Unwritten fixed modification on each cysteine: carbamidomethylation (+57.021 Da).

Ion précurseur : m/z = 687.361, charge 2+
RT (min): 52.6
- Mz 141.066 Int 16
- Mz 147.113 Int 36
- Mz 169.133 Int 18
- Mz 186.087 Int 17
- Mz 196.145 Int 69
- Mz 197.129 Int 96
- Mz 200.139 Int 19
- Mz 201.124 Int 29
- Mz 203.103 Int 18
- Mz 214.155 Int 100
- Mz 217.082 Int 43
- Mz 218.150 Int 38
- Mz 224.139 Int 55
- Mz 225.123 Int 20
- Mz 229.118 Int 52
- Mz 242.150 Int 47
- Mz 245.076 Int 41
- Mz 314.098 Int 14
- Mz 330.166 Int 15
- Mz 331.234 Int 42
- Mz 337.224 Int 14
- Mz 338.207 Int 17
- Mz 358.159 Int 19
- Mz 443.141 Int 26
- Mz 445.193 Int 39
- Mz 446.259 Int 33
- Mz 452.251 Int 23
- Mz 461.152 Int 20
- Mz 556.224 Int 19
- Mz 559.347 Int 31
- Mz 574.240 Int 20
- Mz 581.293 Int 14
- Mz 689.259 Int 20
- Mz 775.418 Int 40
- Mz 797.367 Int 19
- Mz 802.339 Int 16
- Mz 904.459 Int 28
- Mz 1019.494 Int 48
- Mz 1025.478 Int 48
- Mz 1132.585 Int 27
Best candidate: QLIDESELDLAK
Match confidence: 99%
Modified residues: none
Intensity explained: 73%
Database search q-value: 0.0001
Protein match: glutamine--fructose-6-phosphate transaminase (isomerizing) (MMYC01_206303, A0A175VXW8)
Location: 64-75
Protein's organism: Madurella mycetomatis
Order not fixed by the main ion series: Q1-L2, S6-E7
Identified fragments: 147.113 = y1+, 200.139 = y2-H2O+, 201.124 = y2-NH3+, 214.155 = a2+, 217.082 = int ES, 218.150 = y2+, 224.139 = b2-H2O+, 225.123 = b2-NH3+, 229.118 = int ID, 242.150 = b2+, 245.076 = int DE, 330.166 = int SEL, 331.234 = y3+, 337.224 = b3-H2O+, 338.207 = b3-NH3+, 358.159 = int IDE, 445.193 = int IDES, 446.259 = y4+, 452.251 = b4-H2O+, 461.152 = int DESE, 559.347 = y5+, 581.293 = b5-H2O+, 775.418 = y7+, 797.367 = b7-H2O+, 904.459 = y8+, 1019.494 = y9+, 1025.478 = b9-H2O+, 1132.585 = y10+

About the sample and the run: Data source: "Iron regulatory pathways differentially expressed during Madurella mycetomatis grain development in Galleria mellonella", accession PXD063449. In terms of species, the sample is from Madurella mycetomatis. Experimental condition: strain: MM55; material: mycelia; treatment: iron limitation; time: 7 days; medium: iron-deplete yeast nitrogen base with glucose and glutamine, pH 6.5; extract: SDS lysate, FASP tryptic digest. Proteolytic enzyme: trypsin. Acquisition: HCD on Q Exactive.